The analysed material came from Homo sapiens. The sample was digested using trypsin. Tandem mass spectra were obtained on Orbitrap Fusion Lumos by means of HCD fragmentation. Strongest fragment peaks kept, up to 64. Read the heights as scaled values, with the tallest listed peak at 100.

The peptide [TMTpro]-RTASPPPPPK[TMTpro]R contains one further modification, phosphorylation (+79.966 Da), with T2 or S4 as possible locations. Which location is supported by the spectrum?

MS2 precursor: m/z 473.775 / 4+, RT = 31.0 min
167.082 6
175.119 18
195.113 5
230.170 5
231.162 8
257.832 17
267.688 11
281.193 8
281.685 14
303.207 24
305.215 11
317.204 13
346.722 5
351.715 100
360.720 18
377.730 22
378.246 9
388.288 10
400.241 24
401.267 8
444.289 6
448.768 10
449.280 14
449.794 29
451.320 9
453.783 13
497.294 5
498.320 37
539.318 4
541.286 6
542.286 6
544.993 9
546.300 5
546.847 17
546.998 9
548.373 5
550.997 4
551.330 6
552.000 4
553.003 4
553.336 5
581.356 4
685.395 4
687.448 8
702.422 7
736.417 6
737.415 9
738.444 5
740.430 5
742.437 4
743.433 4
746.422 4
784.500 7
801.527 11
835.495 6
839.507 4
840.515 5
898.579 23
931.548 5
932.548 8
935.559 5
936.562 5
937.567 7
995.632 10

What is seen for b2²⁺ at 281.685 and b3²⁺ at 317.204 fits S4 and does not fit T2. Modification site S4, peptide [TMTpro]-RTAS[Phospho]PPPPPK[TMTpro]R.

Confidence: 99%
Peaks accounted for:
175.119	y1
195.113	internal-PP
231.162	b1²⁺
281.685	b2²⁺
305.215	whole tag
317.204	b3²⁺
351.715	b4-H3PO4²⁺
400.241	b5-H3PO4²⁺
401.267	y4²⁺
448.768	b6-H3PO4²⁺
449.280	precursor-H3PO4⁴⁺
449.794	y5²⁺
497.294	b7-H3PO4²⁺
498.320	y6²⁺
546.847	y7²⁺
581.356	y8-H3PO4²⁺
687.448	y3-NH3
702.422	b4-H3PO4
784.500	y4-NH3
801.527	y4
898.579	y5
995.632	y6